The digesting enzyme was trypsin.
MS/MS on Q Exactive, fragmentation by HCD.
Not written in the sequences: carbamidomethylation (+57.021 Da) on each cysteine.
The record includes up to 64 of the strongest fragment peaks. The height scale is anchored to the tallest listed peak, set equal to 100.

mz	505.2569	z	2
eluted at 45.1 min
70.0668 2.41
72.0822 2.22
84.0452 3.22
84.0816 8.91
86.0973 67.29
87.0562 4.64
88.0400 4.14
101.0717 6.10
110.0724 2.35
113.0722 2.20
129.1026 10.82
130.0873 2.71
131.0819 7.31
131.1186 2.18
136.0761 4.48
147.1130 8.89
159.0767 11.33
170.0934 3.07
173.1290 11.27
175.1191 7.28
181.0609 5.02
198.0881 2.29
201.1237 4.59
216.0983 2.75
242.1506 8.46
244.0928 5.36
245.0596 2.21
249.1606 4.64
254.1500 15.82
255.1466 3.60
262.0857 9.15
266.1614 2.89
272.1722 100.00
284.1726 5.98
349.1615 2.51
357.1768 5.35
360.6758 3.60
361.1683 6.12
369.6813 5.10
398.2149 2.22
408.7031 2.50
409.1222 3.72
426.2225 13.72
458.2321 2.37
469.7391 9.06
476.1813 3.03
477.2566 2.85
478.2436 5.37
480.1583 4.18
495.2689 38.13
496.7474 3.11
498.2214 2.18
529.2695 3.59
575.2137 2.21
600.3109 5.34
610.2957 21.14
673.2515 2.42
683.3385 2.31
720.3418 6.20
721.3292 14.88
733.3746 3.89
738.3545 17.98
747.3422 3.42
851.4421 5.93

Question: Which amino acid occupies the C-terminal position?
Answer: Lysine [K].

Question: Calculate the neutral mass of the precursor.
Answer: Evaluating 2 × (m/z − 1.00728) gives 1008.499 Da.

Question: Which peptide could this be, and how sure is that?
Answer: ASIQDPNHK
Match confidence: 99%
Runners-up: -

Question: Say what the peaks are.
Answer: 70.07 (P immonium), 84.05 (Q-NH3 immonium), 84.08 (K-NH3 immonium), 86.10 (L/I immonium), 87.06 (N immonium), 88.04 (D immonium), 101.07 (Q immonium), 110.07 (H immonium), 129.10 (y1-H2O), 130.09 (y1-NH3), 131.08 (a2), 147.11 (y1), 159.08 (b2), 173.13 (int(SI-CO)), 201.12 (int(SI)), 216.10 (int(QD-CO)), 242.15 (int(IQ)), 244.09 (int(QD)), 254.15 (b3-H2O), 266.16 (y2-H2O), 284.17 (y2), 349.16 (int(PNH)), 357.18 (int(IQD)), 360.68 (y6-H2O++), 361.17 (y6-NH3++), 369.68 (y6++), 398.21 (y3), 426.22 (y7++), 469.74 (y8++), 477.26 (y4-H2O), 478.24 (y4-NH3), 495.27 (y4), 496.75 (precursor-NH3++), 498.22 (b5-NH3), 610.30 (y5), 720.34 (y6-H2O), 721.33 (y6-NH3), 738.35 (y6), 851.44 (y7)

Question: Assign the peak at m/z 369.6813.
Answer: m/z 369.6813 is due to y6++, that is, the last 6 residues (QDPNHK), charge 2+.